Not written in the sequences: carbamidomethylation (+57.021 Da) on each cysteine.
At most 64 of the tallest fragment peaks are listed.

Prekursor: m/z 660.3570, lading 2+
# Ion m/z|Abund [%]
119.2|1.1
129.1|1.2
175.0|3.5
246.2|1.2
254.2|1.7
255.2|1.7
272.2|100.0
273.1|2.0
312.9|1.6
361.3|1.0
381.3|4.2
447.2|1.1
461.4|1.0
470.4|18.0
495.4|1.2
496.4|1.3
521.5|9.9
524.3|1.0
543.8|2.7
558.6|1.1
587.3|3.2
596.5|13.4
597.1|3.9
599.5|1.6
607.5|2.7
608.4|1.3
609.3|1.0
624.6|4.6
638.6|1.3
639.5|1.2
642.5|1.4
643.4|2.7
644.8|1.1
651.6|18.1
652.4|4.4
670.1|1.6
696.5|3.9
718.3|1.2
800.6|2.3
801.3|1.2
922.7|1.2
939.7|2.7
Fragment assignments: y_3+ 381.3, y_6+ 696.5, b_5+ 624.6, b_8+ 939.7, b_8++ 470.4, b_9++ 543.8, b_5-NH3+ 607.5, a_5+ 596.5, prec-H2O++ 651.6, b_5-NH3+ isotope 608.4
What it could be:
- VRRPDTVDFSK (confidence 0.98)
PTMs: none; Formula: C57H94N18O18; Calculated mass: 1318.6993 Da; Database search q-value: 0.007; Protein: Amidinotransferase (gatm, A0A1S1P0T0); Position in protein: 118-128; Precursor neutral mass: 1318.699 Da

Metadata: The specimen is from Methylorubrum extorquens PA1. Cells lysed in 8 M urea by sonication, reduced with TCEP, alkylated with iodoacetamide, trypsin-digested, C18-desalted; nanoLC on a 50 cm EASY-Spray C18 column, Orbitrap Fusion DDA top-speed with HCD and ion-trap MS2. Recorded for this sample: strain: PA1; material: bacterial cells. Digestion enzyme: trypsin. Acquisition: HCD on Orbitrap Fusion. Fragments were measured at unit resolution, so match them within 0.5 m/z.